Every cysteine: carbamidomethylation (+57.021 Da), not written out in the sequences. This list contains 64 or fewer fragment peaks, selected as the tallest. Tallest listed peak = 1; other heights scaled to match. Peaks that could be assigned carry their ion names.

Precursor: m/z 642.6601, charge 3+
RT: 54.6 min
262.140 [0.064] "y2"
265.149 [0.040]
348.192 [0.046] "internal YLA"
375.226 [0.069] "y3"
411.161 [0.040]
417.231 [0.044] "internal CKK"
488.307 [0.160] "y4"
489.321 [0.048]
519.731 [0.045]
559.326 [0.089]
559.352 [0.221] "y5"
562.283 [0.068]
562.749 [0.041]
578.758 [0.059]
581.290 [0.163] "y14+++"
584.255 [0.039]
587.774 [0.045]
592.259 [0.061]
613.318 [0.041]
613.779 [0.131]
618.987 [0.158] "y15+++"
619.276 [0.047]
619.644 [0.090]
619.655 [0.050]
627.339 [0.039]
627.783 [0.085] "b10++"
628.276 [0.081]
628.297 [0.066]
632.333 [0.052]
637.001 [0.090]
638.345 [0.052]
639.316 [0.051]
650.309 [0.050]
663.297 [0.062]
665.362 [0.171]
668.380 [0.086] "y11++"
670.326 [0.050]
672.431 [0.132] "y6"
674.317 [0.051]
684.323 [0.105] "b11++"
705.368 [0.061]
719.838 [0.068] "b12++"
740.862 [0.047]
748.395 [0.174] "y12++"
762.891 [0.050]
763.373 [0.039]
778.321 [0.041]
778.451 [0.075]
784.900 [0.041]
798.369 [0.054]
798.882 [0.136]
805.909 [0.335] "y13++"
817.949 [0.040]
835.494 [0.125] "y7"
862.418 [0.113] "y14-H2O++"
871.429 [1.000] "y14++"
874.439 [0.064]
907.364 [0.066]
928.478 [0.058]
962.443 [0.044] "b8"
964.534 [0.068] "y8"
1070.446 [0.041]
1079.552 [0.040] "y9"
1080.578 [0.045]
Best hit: AIMDCKKDEYLALLDK (prob. 99%)
Chemical formula: C84H140N20O27S2 | Calculated mass: 1924.9638 Da | Precursor error: -2.8 ppm | Share of listed intensity explained: 56% | Backbone bonds with an ion: 13 of 15

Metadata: Sample origin: Adineta vaga. Recorded for this sample: material: whole animal soluble protein extract. Digestion was done with trypsin. These spectra were measured on timsTOF Pro.